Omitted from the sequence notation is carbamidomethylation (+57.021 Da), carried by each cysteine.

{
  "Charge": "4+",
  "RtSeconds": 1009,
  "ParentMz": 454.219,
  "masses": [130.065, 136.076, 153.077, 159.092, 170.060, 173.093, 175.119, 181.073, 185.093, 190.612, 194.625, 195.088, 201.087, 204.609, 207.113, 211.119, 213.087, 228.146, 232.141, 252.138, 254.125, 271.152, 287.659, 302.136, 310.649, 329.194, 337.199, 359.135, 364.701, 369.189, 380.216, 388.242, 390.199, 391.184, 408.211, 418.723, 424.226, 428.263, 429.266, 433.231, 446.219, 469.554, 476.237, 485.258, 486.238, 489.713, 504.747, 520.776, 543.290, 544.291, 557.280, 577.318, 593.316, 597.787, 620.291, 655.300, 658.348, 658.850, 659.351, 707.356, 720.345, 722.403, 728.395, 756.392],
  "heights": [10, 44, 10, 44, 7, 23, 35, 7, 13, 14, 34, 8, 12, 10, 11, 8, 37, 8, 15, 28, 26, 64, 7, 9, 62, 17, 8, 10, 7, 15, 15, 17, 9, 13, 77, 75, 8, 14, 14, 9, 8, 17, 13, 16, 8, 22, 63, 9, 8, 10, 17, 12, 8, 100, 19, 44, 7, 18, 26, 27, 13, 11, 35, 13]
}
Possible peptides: {"NRHPDWGDVYADRGR": "near certain"}
Bonds covered: 13 of 14
Protein match: Serine protease (NITINOP_1488, A0A0S4KRT8)
Measured neutral mass: 1812.847 Da
Residues whose order the peaks leave open: N1-R2
Fragment ions: 175.12 y1+; 232.14 y2+; 388.24 y3+; 194.63 y3++; 252.14 y4++; 287.66 y5++; 369.19 y6++; 418.72 y7++; 476.24 y8++; 504.75 y9++; 597.79 y10++; 655.30 y11++; 469.55 y12+++; 271.15 b2+; 408.21 b3+; 204.61 b3++; 620.29 b5+; 310.65 b5++; 489.71 b8++; 485.26 y4-H2O+; 486.24 y4-NH3+; 557.28 y5-NH3+; 720.35 y6-NH3+; 254.13 b2-NH3+; 390.20 b3-H2O+; 391.18 b3-NH3+; 302.14 b5-NH3++; 380.22 a3+; 185.09 int. PD-CO; 213.09 int. PD; 359.14 int. DWG; 136.08 imm Y; 159.09 imm W

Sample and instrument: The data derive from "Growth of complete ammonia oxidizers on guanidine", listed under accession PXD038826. The biological material was derived from Candidatus Nitrospira inopinata. Protease used: trypsin. Note that the data were acquired on Q Exactive HF with HCD fragmentation.